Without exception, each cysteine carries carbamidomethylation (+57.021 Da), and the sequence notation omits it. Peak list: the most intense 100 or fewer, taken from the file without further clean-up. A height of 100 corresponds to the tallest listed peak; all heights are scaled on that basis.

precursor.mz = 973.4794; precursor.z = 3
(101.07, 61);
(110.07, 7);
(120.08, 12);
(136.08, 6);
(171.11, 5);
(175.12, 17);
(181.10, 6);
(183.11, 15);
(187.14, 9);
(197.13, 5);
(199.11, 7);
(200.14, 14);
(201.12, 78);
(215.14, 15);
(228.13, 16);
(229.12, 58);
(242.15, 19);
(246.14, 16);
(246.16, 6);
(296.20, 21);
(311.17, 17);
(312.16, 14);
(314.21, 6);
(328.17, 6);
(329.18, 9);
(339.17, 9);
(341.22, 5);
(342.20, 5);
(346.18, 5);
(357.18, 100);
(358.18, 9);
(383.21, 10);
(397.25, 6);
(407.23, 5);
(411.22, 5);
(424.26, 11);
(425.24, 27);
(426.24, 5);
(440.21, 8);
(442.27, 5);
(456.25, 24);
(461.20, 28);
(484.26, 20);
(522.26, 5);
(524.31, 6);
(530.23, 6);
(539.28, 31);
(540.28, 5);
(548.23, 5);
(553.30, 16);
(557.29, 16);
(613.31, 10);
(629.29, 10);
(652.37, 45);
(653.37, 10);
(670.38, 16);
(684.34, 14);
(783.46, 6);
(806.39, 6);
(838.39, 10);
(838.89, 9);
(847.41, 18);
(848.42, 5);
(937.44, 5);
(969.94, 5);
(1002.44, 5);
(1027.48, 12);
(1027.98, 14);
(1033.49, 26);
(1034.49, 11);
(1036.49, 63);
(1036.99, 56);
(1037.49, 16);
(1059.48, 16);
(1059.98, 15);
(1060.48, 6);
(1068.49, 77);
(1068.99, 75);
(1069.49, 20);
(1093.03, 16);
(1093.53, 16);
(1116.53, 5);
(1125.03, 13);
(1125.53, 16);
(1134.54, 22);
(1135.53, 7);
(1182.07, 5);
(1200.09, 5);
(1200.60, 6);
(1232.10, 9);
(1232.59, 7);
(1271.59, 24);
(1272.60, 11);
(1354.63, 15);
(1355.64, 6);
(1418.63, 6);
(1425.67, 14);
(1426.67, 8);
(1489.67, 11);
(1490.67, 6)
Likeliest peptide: DLQVTLIPTFDSVAM[Oxidation]HTWYAETHAR [high, 99%]
Modifications: oxidation on M15
Chemical formula: C131H196N34O40S
Precursor mass error: +3.3 ppm
Matched intensity: 86%
Taxon: Homo sapiens
Labelled peaks: 357.18 b3, 201.12 a2, 1068.49 y18^2+, 1068.99 y18^2+ isotope, 1036.49 y18-64^2+, 101.07 imm Q, 229.12 b2, 1036.99 y18-64^2+ isotope, 652.37 b6-18, 539.28 b5-18, 461.20 int PTFD, 1033.49 y8, 456.25 b4, 1271.59 y10, 1134.54 y9, 296.20 int VTL-18, 484.26 y4, 1069.49 y18^2+ 2nd isotope, 242.15 int LQ, 847.41 y7, 175.12 y1, 228.13 int QV, 1093.53 y19-64^2+ isotope, 1093.03 y19-64^2+, 1037.49 y18-64^2+ 2nd isotope, 1059.48 y18-18^2+, 1125.53 y19^2+ isotope, 557.29 b5, 670.38 b6, 215.14 int TL, 1059.98 y18-18^2+ isotope, 1354.63 y11-64, 684.34 y6, 200.14 int QV-28, 1425.67 y12-64, 1125.03 y19^2+, 120.08 imm F, 1272.60 y10 isotope, 1489.67 y12, 1034.49 y8 isotope, 838.39 y14^2+, 613.31 y5, 653.37 b6-18 isotope, 383.21 y3, 1232.10 y21^2+, 838.89 y14^2+ isotope, 339.17 b3-18, 358.18 b3 isotope, 329.18 a3, 187.14 int TL-28, 1426.67 y12-64 isotope, 199.11 int PT, 110.07 imm H, 1232.59 y21^2+ isotope, 1135.53 y9 isotope, 1355.64 y11-64 isotope, 314.21 int VTL, 1060.48 y18-18^2+ 2nd isotope, 1418.63 y11, 1490.67 y12 isotope, 806.39 y14-64^2+, 1200.60 y21-64^2+ isotope, 246.16 y2, 783.46 b7, 136.08 imm Y, 328.17 int PTF-18, 181.10 int PT-18, 1116.53 y9-18, 197.13 int TL-18, 442.27 int LQVT, 548.23 int PTFDS, 848.42 y7 isotope, 341.22 int LQV, 171.11 int VA, 346.18 int PTF, 540.28 b5-18 isotope, 1200.09 y21-64^2+

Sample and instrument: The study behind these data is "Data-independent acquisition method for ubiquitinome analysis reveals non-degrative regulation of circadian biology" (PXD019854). The biological source of the sample is Homo sapiens. The proteins had been digested by trypsin. Instrument: Q Exactive, HCD.